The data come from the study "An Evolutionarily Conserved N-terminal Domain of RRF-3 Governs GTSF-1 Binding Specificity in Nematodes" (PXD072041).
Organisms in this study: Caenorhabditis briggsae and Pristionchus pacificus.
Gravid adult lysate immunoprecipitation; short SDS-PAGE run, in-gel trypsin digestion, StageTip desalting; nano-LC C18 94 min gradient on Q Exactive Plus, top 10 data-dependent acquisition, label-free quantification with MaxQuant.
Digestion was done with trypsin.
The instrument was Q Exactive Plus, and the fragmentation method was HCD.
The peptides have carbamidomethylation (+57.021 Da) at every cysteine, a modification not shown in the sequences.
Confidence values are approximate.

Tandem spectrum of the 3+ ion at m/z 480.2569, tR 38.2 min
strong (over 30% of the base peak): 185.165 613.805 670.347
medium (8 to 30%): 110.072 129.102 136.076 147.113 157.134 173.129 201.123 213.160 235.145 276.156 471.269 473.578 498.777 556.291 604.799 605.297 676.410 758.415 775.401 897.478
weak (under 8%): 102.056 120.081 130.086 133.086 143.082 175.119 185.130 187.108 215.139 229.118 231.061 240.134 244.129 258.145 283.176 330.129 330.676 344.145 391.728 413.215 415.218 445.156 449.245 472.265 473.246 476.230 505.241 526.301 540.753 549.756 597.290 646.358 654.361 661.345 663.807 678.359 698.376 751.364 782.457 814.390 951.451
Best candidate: VIDDVDKQLHEK [almost certain, 99%]
Calculated mass: 1437.7464 Da; Mass error: +1.7 ppm; Cleavages seen: 11 of 11; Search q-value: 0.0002; Organism: Pristionchus pacificus; Neutral mass: 1437.749 Da
Labelled peaks: 102.056 (immonium E); 110.072 (immonium H); 129.102 (y1-H2O); 130.086 (y1-NH3); 147.113 (y1); 185.165 (a2); 201.123 (int(ID-CO)); 213.160 (b2); 229.118 (int(ID)); 231.061 (int(DD)); 244.129 (int(DK)); 258.145 (y2-H2O); 276.156 (y2); 330.129 (int(DDV)); 344.145 (int(IDD)); 391.728 (y6^2+); 413.215 (y3); 445.156 (int(DDVD)); 449.245 (y7^2+); 498.777 (y8^2+); 526.301 (y4); 556.291 (y9^2+); 604.799 (y10-H2O^2+); 605.297 (y10-NH3^2+); 613.805 (y10^2+); 654.361 (y5); 661.345 (y11-H2O^2+); 670.347 (y11^2+); 782.457 (y6); 897.478 (y7)